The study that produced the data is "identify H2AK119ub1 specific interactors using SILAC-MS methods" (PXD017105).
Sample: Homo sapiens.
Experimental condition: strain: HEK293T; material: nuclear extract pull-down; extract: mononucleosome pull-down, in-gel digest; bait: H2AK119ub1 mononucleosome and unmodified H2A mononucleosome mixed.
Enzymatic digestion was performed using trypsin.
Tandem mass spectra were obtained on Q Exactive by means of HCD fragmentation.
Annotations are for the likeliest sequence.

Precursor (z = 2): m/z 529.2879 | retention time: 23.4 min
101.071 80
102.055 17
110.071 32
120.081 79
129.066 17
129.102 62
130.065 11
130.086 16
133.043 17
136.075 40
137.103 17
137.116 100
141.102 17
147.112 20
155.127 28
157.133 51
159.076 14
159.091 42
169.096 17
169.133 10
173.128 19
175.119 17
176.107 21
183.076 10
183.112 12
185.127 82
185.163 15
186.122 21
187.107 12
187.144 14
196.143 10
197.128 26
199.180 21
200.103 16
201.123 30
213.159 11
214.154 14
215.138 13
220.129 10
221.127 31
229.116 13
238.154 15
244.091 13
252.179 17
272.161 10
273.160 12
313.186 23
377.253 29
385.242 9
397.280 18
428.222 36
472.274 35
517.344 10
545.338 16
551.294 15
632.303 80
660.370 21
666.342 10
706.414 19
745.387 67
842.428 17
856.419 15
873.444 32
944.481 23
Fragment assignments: 185.127 (b2), 632.303 (y5), 101.071 (imm. Q), 745.387 (y6), 157.133 (a2), 428.222 (y7-H2O^2), 472.274 (y4), 873.444 (b8), 944.481 (y8), 313.186 (b3), 133.043 (imm. C(cam)), 856.419 (b8-NH3), 385.242 (y3)
Putative peptide: LAQIC(cam)SSIR(+10)
Chance of being right: 99%
Molecular formula: C37[13C]6H78N10[15N]4O14S | Precursor error: -1.2 ppm | Source protein: Borealin (CDCA8, Q53HL2) | Location: 269-277 | Taxon: Homo sapiens